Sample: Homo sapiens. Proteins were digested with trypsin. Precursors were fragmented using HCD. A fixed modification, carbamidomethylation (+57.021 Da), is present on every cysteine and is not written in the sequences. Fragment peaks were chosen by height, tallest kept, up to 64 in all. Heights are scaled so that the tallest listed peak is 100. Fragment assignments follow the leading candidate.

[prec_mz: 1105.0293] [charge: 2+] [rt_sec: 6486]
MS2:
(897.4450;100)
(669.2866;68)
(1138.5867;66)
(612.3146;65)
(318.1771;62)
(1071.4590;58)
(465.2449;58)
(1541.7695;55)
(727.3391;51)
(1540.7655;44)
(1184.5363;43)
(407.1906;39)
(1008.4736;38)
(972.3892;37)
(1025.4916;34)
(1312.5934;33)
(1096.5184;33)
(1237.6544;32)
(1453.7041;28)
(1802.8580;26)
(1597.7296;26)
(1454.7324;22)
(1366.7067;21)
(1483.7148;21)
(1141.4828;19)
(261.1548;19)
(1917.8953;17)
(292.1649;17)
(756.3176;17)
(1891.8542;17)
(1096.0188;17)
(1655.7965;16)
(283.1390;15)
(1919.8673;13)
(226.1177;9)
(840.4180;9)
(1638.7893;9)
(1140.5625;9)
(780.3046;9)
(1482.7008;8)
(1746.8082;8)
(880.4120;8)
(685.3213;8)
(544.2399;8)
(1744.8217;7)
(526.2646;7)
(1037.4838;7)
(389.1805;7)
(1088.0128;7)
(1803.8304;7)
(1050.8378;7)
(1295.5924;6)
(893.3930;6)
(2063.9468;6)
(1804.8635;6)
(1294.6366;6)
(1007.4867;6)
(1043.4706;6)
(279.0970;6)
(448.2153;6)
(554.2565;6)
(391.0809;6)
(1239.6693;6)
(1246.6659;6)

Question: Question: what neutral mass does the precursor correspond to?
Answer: Taking the proton mass 1.00728 off the m/z and then multiplying by 2 gives 2208.044 Da.

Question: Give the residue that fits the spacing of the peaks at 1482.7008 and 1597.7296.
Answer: They sit 115.0288 apart, and that matches aspartate (D) (residue mass 115.0269).

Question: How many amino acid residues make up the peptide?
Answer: It contains 19 residues.

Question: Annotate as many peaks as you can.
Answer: y(2)+ = 261.1548, y(3)+ = 318.1771, y(4)+ = 465.2449, y(5)+ = 612.3146, y(6)+ = 727.3391, y(7)+ = 840.4180, y(8)+ = 897.4450, y(9)+ = 1025.4916, y(10)+ = 1138.5867, y(11)+ = 1237.6544, y(12)+ = 1366.7067, y(13)+ = 1453.7041, y(14)+ = 1540.7655, y(15)+ = 1655.7965, y(16)+ = 1802.8580, y(17)+ = 1917.8953, b(2)+ = 292.1649, b(3)+ = 407.1906, b(4)+ = 554.2565, b(5)+ = 669.2866, b(6)+ = 756.3176, b(8)+ = 972.3892, b(9)+ = 1071.4590, b(10)+ = 1184.5363, b(11)+ = 1312.5934, b(12)++ = 685.3213, b(13)+ = 1482.7008, b(14)+ = 1597.7296, b(15)+ = 1744.8217, b(16)+ = 1891.8542, y(4)-NH3+ = 448.2153, y(8)-NH3+ = 880.4120, y(9)-H2O+ = 1007.4867, y(9)-NH3+ = 1008.4736, y(15)-NH3+ = 1638.7893, y(18)-NH3+ = 2063.9468, b(3)-H2O+ = 389.1805, b(11)-NH3+ = 1295.5924, a(4)+ = 526.2646, a(9)+ = 1043.4706, p-H2O++ = 1096.0188, p-NH3++ = 1096.5184, internal YD = 279.0970, y(14)+ iso1 = 1541.7695

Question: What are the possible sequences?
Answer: KYDFDSSEVLQGLDFFGNK
Confidence: very high

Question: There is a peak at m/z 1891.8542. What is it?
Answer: m/z 1891.8542: b(16)+, the first 16 residues (KYDFDSSEVLQGLDFF), charge 1+.

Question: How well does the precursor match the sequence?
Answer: The calculated m/z comes out at 1105.0260, for an error of +3.0 ppm.